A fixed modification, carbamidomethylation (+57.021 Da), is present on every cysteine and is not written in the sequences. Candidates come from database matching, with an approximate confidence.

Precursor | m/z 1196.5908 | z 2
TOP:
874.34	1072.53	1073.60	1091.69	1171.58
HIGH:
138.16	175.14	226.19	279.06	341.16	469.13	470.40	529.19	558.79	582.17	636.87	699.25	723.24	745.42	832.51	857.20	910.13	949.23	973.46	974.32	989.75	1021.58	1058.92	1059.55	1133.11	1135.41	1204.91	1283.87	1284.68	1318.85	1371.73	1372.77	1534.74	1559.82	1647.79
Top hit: FEPQDQLYSLVVVEDNNNIR - 99%
Calculated mass: 2391.1707 Da | Error: -1.5 ppm | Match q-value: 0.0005 | Taxon: Danio rerio | Observed mass: 2391.167 Da | Order not fixed by the main ion series: F1-E2, P3-L7, E14-I19
Ion assignments: 175.14: y1, 874.34: y7, 973.46: y8, 1072.53: y9, 1171.58: y10, 1284.68: y11, 1371.73: y12, 1534.74: y13, 1058.92: y18²⁺, 1021.58: b8, 745.42: y6 or b6, 1647.79: b14 or y14, 974.32: y8 iso1, 1073.60: y9 iso1, 1372.77: y12 iso1

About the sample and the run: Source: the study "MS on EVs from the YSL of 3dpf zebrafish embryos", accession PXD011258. Sampled organism(s): Danio rerio. Sample details: material: extracellular vesicles. The proteins underwent trypsin digestion. Instrument = LTQ Orbitrap; fragmentation = HCD. Fragment tolerance: 0.5 m/z.